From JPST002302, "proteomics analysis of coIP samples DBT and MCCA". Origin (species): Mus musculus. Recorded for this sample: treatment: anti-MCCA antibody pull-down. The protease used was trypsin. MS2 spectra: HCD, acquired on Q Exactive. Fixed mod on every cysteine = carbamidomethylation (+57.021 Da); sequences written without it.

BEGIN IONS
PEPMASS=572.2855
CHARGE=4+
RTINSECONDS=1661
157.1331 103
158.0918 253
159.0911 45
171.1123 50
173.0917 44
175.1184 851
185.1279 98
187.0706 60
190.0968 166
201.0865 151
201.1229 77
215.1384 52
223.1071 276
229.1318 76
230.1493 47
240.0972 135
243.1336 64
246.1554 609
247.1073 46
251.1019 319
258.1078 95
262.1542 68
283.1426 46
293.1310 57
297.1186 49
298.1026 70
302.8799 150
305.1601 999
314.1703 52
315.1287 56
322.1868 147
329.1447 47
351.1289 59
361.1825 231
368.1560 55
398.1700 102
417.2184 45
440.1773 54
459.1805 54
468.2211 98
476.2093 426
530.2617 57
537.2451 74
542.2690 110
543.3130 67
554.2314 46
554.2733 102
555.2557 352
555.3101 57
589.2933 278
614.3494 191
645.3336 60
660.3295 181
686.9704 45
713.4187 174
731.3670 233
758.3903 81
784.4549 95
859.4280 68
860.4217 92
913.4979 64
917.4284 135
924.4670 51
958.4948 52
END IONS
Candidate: TKLEAAVAEAEQQGEAALN[+0.9840]DAR
P(correct): 0.99
Modifications: deamidation on N19
Formula: C94H156N28O38
Calculated monoisotopic mass: 2285.1135 Da
Precursor error: -0.3 ppm
Intensity explained: 55%
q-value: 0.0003
Neutral mass: 2285.113 Da
Stretches of unproven order: T1-K2, L3-A5, A10-Q13, G14-E15
Peak assignments:
175.12	y1
246.16	y2
476.21	y4
589.29	y5
158.09	y1-NH3
731.37	y7
361.18	y3
614.35	b6
660.33	y6
713.42	b7
201.09	int EA
240.10	int EQ-H2O
917.43	y9
157.13	int AL-CO
185.13	int AL
258.11	int EQ
784.45	b8
229.13	y2-NH3
543.31	b5
243.13	int LE
913.50	b9
187.07	int GE
315.13	int QGE
459.18	y4-NH3
314.17	int LEA
215.14	int LE-CO
171.11	int AV
297.12	int QGE-H2O
329.14	int AEQ
230.15	b2
173.09	int EA-CO